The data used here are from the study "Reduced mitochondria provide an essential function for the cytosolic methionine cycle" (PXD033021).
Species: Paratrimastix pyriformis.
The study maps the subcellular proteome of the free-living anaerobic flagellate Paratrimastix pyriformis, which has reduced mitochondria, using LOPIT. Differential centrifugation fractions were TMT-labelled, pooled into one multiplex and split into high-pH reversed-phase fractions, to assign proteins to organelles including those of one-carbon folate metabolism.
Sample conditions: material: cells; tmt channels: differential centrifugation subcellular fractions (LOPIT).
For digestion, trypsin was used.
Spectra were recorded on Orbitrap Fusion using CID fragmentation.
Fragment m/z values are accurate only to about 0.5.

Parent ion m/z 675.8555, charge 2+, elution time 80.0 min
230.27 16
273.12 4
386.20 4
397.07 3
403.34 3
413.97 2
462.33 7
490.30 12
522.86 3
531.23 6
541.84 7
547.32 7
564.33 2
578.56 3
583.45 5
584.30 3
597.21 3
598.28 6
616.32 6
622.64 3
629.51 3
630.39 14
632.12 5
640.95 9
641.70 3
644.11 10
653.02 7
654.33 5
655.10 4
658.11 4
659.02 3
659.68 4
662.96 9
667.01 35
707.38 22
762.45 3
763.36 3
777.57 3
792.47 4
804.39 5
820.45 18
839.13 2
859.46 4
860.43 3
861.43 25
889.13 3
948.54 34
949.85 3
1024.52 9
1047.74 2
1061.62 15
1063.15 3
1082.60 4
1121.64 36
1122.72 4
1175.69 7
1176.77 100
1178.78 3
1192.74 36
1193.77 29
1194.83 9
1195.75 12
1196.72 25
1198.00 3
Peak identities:
| m/z | ion |
|---|---|
| 403.34 | y3 +IDR |
| 531.23 | y4 +Q |
| 804.39 | y6 +C[Carbamidomethyl]I |
| 861.43 | y7 +G |
| 1024.52 | y8 +Y |
| 490.30 | b2 +[TMT6plex]-PY |
| 547.32 | b3 +G |
| 707.38 | b4 +C[Carbamidomethyl] |
| 820.45 | b5 +I |
| 948.54 | b6 +Q |
| 1061.62 | b7 +I |
| 1176.77 | b8 +D |
| 273.12 | y2-17 |
| 386.20 | y3-17 |
| 462.33 | a2 |
| 792.47 | a5 |
| 667.01 | p-18^2 |
Plausible peptides: {"[TMT6plex]-PYGC[Carbamidomethyl]IQIDR": "99%"}
Elemental formula: C56[13C]4H96N15[15N]O17S; Theoretical neutral mass: 1349.6965 Da; Bonds covered: 8 of 8; Order not fixed by the main ion series: none